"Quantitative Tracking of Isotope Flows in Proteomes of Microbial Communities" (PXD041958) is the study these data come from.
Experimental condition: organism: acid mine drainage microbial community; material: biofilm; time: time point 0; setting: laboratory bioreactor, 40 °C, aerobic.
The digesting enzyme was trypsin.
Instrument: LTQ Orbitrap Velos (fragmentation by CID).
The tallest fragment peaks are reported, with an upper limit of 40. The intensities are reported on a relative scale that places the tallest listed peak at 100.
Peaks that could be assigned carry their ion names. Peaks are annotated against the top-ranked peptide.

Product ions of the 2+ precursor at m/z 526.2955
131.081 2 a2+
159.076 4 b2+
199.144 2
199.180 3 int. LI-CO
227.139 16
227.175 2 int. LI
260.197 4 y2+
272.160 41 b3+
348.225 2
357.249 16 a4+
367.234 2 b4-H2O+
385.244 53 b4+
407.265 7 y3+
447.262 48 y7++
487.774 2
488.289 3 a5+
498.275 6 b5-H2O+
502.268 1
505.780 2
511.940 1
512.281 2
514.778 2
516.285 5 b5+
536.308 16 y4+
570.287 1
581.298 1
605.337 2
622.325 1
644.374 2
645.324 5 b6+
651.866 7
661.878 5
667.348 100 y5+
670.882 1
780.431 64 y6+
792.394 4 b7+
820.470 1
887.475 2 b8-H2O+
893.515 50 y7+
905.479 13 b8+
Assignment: SALIMEFLK, very strong, 99%
Monoisotopic mass: 1050.5784 Da
Share of listed intensity explained: 89%
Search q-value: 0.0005
Order not shown by the fragments: S1-A2